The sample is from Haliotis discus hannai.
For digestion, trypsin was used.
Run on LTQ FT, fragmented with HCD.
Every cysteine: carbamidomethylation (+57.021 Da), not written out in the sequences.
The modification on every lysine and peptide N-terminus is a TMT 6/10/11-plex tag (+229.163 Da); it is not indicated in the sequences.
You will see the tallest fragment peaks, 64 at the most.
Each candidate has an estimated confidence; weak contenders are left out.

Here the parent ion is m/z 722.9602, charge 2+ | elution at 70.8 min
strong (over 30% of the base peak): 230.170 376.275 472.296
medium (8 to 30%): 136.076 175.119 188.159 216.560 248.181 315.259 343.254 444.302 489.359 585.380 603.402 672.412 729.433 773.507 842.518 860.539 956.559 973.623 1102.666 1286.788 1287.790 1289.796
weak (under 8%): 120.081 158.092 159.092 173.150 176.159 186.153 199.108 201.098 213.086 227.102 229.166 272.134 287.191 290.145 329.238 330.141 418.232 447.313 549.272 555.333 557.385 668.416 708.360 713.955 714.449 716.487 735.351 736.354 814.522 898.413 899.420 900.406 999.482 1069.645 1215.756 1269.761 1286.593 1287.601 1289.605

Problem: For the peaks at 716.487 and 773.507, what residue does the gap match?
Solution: It works out to 57.020, which fits glycine (G) (residue mass 57.021).

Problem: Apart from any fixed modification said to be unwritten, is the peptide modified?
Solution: No reportable modification.

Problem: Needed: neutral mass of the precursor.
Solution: 1443.906 Da, the result of (m/z minus 1.00728) times 2.

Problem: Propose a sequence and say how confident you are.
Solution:
* LEISGLNLK, 99%

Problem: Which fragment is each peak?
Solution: 376.28 is y1, 489.36 is y2, 603.40 is y3, 716.49 is y4, 773.51 is y5, 860.54 is y6, 973.62 is y7, 1102.67 is y8, 343.25 is b1, 472.30 is b2, 585.38 is b3, 672.41 is b4, 729.43 is b5, 842.52 is b6, 956.56 is b7, 1069.65 is b8, 315.26 is a1, 444.30 is a2, 557.39 is a3, 814.52 is a6, 713.96 is parent-18^2+, 714.45 is parent-17^2+, 230.17 is intact tag

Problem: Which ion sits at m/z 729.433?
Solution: The m/z 729.433 peak is b5, meaning the first 5 residues (LEISG), charge 1+.